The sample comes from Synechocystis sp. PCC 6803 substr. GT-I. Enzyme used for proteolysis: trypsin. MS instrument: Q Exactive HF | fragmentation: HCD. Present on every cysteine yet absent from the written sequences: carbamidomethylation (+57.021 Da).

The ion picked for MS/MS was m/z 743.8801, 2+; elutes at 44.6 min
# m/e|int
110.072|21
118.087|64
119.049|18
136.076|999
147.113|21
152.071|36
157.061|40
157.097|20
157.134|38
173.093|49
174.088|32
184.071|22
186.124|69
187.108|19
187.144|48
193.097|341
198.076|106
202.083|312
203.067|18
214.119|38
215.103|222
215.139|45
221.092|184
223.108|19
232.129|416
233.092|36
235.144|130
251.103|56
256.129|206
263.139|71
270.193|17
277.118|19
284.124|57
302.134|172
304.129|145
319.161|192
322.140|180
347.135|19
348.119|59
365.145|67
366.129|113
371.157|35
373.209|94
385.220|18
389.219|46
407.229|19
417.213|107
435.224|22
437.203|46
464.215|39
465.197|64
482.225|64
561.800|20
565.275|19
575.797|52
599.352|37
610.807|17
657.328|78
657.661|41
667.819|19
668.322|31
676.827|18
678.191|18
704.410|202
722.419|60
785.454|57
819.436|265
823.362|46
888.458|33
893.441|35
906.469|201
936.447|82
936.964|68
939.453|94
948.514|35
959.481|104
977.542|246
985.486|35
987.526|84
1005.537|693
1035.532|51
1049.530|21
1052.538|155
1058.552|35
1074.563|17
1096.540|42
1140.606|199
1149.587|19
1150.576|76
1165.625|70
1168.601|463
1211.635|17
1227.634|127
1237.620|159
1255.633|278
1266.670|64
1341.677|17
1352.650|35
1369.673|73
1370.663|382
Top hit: GYTILRN[Deamidated]SVYSNV [almost certain]
Modifications: deamidation on N7
Molecular formula: C66H103N17O22
Theoretical neutral mass: 1485.7464 Da
Matched intensity: 76%
Backbone bonds with an ion: 11 of 12
Observed mass: 1485.746 Da
Residues whose order the peaks leave open: G1-Y2
Assigned peaks:
118.087  y1
232.129  y2
319.161  y3
482.225  y4
668.322  y6
939.453  y8
1052.538  y9
1165.625  y10
1266.670  y11
221.092  b2
322.140  b3
435.224  b4
704.410  b6
819.436  b7
906.469  b8
1005.537  b9
1168.601  b10
1255.633  b11
1369.673  b12
214.119  y2-H2O
215.103  y2-NH3
302.134  y3-NH3
464.215  y4-H2O
465.197  y4-NH3
304.129  b3-H2O
417.213  b4-H2O
888.458  b8-H2O
987.526  b9-H2O
575.797  b10-H2O^2
1237.620  b11-H2O
1352.650  b12-NH3
676.827  b12-NH3^2
193.097  a2
407.229  a4
977.542  a9
1140.606  a10
1227.634  a11
1341.677  a12
174.088  internal SN-CO
184.071  internal SN-H2O
187.108  internal SV
187.144  internal TI-CO
202.083  internal SN
203.067  internal N[Deamidated]S
215.139  internal TI
223.108  internal YS-CO
233.092  internal YS-H2O
235.144  internal VY-CO
251.103  internal YS
263.139  internal VY
270.193  internal LR
347.135  internal YSN-H2O
365.145  internal YSN
385.220  internal LRN[Deamidated]
437.203  internal SVYS
136.076  Y immonium